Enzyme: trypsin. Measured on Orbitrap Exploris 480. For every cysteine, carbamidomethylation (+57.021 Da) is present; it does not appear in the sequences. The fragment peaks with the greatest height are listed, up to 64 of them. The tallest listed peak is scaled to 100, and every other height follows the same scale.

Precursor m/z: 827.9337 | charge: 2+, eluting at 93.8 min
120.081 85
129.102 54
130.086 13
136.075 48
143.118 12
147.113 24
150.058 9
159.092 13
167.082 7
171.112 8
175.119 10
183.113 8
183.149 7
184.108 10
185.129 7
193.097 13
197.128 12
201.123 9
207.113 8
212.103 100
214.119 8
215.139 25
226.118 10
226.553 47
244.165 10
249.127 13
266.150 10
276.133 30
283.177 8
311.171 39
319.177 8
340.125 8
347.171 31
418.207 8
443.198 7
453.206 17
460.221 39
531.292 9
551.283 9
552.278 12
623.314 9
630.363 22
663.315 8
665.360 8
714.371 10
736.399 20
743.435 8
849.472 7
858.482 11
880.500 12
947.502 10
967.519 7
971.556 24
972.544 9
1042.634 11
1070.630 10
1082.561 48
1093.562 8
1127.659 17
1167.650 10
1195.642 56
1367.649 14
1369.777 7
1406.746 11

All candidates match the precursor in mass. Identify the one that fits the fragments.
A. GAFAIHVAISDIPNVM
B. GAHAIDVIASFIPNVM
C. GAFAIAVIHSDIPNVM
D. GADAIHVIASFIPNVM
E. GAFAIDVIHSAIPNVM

Choice C, GAFAIAVIHSDIPNVM.

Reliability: confident
Fragment annotation: y1 = 150.058; y2 = 249.127; y4 = 460.221; b3 = 276.133; b4 = 347.171; b6 = 531.292; b7 = 630.363; b8 = 743.435; b9 = 880.500; b11 = 1082.561; b12 = 1195.642; b14 = 1406.746; y4-NH3 = 443.198; a4 = 319.177; a12 = 1167.650; PNV internal = 311.171; HSD internal = 340.125; IHSD internal = 453.206; imm(F) = 120.081